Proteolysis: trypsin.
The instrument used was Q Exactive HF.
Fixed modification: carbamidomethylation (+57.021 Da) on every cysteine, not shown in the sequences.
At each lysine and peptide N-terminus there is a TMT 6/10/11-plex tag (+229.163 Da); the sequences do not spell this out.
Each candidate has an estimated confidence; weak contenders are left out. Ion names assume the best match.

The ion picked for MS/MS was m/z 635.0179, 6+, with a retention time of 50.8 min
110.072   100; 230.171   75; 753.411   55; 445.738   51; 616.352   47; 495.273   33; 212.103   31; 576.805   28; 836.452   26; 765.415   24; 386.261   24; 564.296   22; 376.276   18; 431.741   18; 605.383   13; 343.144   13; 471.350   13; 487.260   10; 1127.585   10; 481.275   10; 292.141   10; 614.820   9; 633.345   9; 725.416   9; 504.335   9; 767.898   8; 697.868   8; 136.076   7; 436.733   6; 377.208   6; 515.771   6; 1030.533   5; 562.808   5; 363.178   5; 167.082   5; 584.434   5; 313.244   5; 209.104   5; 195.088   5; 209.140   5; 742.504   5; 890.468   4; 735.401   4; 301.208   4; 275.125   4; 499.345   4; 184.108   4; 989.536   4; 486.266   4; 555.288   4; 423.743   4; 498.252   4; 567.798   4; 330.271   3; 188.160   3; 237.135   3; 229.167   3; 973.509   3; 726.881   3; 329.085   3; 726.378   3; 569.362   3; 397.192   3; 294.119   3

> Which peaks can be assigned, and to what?
m/z 376.28: y1
m/z 504.34: y2
m/z 605.38: y3
m/z 765.42: y4
m/z 836.45: y5
m/z 973.51: y6
m/z 487.26: y6^2
m/z 1030.53: y7
m/z 515.77: y7^2
m/z 1127.59: y8
m/z 564.30: y8^2
m/z 614.82: y9^2
m/z 301.21: b1
m/z 616.35: b4
m/z 753.41: b5
m/z 377.21: b5^2
m/z 890.47: b6
m/z 445.74: b6^2
m/z 989.54: b7
m/z 495.27: b7^2
m/z 576.81: b8^2
m/z 633.35: b9^2
m/z 697.87: b10^2
m/z 726.38: b11^2
m/z 555.29: y8-H2O^2
m/z 735.40: b5-H2O
m/z 436.73: b6-H2O^2
m/z 486.27: b7-H2O^2
m/z 567.80: b8-H2O^2
m/z 767.90: b12-H2O^2
m/z 725.42: a5
m/z 184.11: internal PN-CO
m/z 195.09: internal GH
m/z 209.10: internal HA
m/z 209.14: internal HV-CO
m/z 212.10: internal PN
m/z 237.14: internal HV
m/z 275.13: internal HH
m/z 292.14: internal PGH
m/z 343.14: internal PNM
m/z 363.18: internal PGHA
m/z 471.35: internal LK
m/z 569.36: internal KPN
m/z 584.43: internal LLK
m/z 110.07: imm H
m/z 136.08: imm Y
m/z 230.17: tag ion
m/z 726.88: b11^2+i

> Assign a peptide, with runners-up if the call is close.
#1 ALSDHHVYLEGTLLKPNMVTPGHACTQK: secure, 99%

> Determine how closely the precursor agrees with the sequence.
m/z (calc) = 635.0143; error = +5.6 ppm.

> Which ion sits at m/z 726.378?
It is b11^2 at m/z 726.378: the first 11 residues (ALSDHHVYLEG), charge 2+.